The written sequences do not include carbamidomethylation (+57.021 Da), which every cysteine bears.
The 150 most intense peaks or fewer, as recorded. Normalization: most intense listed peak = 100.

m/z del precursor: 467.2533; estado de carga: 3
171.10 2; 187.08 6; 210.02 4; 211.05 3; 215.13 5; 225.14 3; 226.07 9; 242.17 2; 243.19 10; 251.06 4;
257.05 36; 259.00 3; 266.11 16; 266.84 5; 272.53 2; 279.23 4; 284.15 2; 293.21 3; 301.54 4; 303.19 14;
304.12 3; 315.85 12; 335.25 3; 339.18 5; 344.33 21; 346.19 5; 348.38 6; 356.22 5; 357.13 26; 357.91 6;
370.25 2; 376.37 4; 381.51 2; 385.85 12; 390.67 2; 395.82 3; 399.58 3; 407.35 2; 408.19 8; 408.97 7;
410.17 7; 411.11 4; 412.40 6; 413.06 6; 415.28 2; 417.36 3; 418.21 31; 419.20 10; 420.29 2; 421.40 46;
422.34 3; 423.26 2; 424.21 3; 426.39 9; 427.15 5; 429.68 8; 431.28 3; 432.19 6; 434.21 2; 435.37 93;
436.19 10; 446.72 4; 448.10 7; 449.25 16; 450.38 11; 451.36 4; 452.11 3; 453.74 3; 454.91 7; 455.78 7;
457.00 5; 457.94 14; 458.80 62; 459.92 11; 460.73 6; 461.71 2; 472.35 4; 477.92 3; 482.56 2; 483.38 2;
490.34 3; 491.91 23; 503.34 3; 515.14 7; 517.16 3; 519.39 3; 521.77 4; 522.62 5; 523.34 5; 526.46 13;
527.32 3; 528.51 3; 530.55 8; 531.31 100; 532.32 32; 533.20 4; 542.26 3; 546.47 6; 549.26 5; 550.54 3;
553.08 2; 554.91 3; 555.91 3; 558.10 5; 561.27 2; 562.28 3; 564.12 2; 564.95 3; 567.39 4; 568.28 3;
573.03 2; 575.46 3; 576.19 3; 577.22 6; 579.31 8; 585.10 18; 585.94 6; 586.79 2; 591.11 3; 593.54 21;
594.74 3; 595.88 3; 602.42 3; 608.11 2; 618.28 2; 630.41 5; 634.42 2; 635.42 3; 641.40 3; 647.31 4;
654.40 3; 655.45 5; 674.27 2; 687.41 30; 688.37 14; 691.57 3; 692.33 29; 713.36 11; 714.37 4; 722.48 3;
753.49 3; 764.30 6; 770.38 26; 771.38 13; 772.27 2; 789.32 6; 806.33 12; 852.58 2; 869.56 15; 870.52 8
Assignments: 303.19 is y2 | 418.21 is y3 | 531.31 is y4 | 630.41 is y5 | 315.85 is y5^2 | 687.41 is y6 | 593.54 is y10^2 | 215.13 is b2 | 472.35 is b4 | 713.36 is b6 | 357.13 is b6^2 | 770.38 is b7 | 385.85 is b7^2 | 869.56 is b8 | 435.37 is b8^2 | 491.91 is b9^2 | 426.39 is b8-H2O^2 | 344.33 is y6^2 or b3 | 419.20 is y3 isotope | 532.32 is y4 isotope | 688.37 is y6 isotope | 714.37 is b6 isotope | 771.38 is b7 isotope | 870.52 is b8 isotope
Best candidate: TLEQLQGVIDQR
Confidence in the match: 0.99
Modified residues: none
Elemental formula: C59H102N18O21
Monoisotopic mass: 1398.7467 Da
Precursor mass error: -6.2 ppm
Cleavages seen: 7 of 11
Measured neutral mass: 1398.738 Da

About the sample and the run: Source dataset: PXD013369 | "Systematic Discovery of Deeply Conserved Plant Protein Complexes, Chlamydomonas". Derived from Chlamydomonas reinhardtii. The sample: run type: fraction series; strain: UTEX 2337 (cell wall-less); material: whole cells; extract: nuclear extract (CelLytic PN kit); method: size exclusion fractionation (BioSep-SEC-s4000), Orbitrap Fusion; fraction: 34. The digestion used trypsin. Fragments were measured at unit resolution, so match them within 0.5 m/z.